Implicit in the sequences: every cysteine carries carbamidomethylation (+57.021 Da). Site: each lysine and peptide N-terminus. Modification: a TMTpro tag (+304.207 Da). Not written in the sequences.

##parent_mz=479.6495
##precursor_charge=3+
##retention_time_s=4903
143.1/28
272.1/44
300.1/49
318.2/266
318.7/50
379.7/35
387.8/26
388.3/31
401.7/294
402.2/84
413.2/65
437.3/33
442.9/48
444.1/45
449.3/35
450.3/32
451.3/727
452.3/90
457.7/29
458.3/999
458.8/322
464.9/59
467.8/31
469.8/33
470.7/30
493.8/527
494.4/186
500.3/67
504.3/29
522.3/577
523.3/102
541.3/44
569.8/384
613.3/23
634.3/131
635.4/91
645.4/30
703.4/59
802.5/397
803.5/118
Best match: IIDGVLAK
ID confidence: 99%
Runners-up: none close
Elemental formula: C54[13C]14H119N11[15N]4O17; Theoretical neutral mass: 1435.9259 Da; Mass error: +0.5 ppm; Share of listed intensity explained: 69%; Bonds covered: 4 of 7; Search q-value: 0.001; Protein match: chitinase (KY5_1006, A0A291Q3I1); Location: 189-196; Organism: Streptomyces formicae; Observed mass: 1435.927 Da; Residues the ladder does not order: I1-G4
Peak labels: 318.2 (y3(2+)), 401.7 (b5(2+)), 449.3 (b6-H2O(2+)), 451.3 (y1), 452.3 (y1 13C), 458.3 (b6(2+)), 493.8 (b7(2+)), 504.3 (y2-H2O), 522.3 (y2), 523.3 (y2 13C), 635.4 (y3), 703.4 (b4), 802.5 (b5), 803.5 (b5 13C)

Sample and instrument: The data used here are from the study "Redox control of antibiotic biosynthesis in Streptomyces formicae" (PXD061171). The sample was taken from Streptomyces formicae. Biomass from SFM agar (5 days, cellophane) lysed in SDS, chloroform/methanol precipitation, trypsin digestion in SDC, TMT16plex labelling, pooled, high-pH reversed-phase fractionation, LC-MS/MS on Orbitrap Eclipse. Sample details: material: whole-cell biomass; medium: SFM agar; time: 5 days growth. Proteolysis: trypsin. Run on Orbitrap Eclipse, fragmented with CID. Fragments were measured at unit resolution, so match them within 0.5 m/z.